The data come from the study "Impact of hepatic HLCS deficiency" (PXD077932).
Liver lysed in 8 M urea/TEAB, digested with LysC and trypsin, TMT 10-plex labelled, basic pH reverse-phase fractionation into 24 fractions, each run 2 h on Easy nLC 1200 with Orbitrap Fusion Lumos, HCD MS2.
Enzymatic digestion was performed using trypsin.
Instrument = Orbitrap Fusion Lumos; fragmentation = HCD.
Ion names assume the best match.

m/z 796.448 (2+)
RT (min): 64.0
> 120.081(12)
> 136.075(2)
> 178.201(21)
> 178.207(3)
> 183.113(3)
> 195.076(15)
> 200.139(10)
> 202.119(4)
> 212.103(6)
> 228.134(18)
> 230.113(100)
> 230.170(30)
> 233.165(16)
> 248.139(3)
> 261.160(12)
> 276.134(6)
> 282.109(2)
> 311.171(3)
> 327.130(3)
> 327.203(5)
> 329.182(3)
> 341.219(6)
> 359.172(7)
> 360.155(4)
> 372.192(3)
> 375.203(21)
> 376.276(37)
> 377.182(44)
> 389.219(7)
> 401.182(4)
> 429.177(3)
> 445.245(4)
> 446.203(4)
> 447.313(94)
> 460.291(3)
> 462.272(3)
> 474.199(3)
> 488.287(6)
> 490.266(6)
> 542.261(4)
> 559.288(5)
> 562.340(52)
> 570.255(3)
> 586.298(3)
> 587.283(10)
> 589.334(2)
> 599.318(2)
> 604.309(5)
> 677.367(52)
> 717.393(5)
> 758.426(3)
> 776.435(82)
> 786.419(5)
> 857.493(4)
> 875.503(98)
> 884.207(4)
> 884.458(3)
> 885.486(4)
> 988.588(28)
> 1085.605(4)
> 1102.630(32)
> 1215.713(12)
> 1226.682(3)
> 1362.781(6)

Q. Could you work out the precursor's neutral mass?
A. The calculation (m/z − 1.00728) × 2 returns 1590.881 Da.

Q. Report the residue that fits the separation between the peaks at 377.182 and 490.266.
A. The distance between the peaks is 113.084, which fits the residue mass of leucine or isoleucine (L/I), 113.084.

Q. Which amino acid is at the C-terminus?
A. Lysine, i.e. K.

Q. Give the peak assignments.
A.
ion	m/z
immonium F	120.081
int LN-CO	200.139
a2	202.119
b2-H2O	212.103
int LN	228.134
b2	230.113
intact tag	230.170
int FL-CO	233.165
int QF-CO	248.139
int FL	261.160
int QF	276.134
int NIV	327.203
int LNI	341.219
b3-H2O	359.172
b3-NH3	360.155
int FLN	375.203
y1	376.276
b3	377.182
int QFL	389.219
y2	447.313
a4	462.272
int FLNI	488.287
b4	490.266
y3	562.340
b5-H2O	586.298
b5-NH3	587.283
b5	604.309
y4	677.367
b6	717.393
y5-H2O	758.426
y5	776.435
y6-H2O	857.493
y6	875.503
y7	988.588
y8-NH3	1085.605
y8	1102.630
y9	1215.713
y10	1362.781

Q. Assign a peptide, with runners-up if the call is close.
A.
- TQFLNIVVDDAK[TMT6plex]	firm

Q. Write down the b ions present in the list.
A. b2, b3, b4, b5 and b6.